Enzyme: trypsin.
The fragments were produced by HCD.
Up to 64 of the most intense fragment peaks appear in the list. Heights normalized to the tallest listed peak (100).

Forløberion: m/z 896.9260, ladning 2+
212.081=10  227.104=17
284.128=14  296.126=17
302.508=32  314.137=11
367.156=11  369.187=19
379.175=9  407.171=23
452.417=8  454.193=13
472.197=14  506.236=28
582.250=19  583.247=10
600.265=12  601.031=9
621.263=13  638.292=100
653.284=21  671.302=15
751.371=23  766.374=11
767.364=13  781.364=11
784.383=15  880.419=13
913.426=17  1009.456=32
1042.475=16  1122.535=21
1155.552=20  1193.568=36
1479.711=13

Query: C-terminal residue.
N = asparagine.

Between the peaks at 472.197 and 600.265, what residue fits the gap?
It works out to 128.068, which fits glutamine (Q) (residue mass 128.059).

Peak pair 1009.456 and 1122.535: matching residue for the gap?
Measured gap 113.079 versus residue mass 113.084: a match to leucine or isoleucine (L/I).

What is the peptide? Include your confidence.
  SPEGTQALEELPGDHVN - very strong, 99%

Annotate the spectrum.
369.19 → y3
638.29 → y6
751.37 → y7
880.42 → y8
1009.46 → y9
1122.54 → y10
1193.57 → y11
1479.71 → y14
314.14 → b3
472.20 → b5
600.27 → b6
671.30 → b7
784.38 → b8
913.43 → b9
1042.48 → b10
1155.55 → b11
781.36 → b15²⁺
621.26 → y6-NH3
296.13 → b3-H2O
454.19 → b5-H2O
582.25 → b6-H2O
583.25 → b6-NH3
653.28 → b7-H2O
766.37 → b8-H2O
767.36 → b8-NH3
227.10 → internal PE
407.17 → internal PGDH
506.24 → internal PGDHV

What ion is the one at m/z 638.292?
m/z 638.292 is due to y6, that is, the last 6 residues (PGDHVN), charge 1+.

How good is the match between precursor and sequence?
Referenced to the computed m/z of 896.9210, the error is +5.5 ppm.

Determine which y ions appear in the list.
y3, y6, y7, y8, y9, y10, y11 and y14.

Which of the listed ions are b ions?
b3, b5, b6, b7, b8, b9, b10, b11 and b15.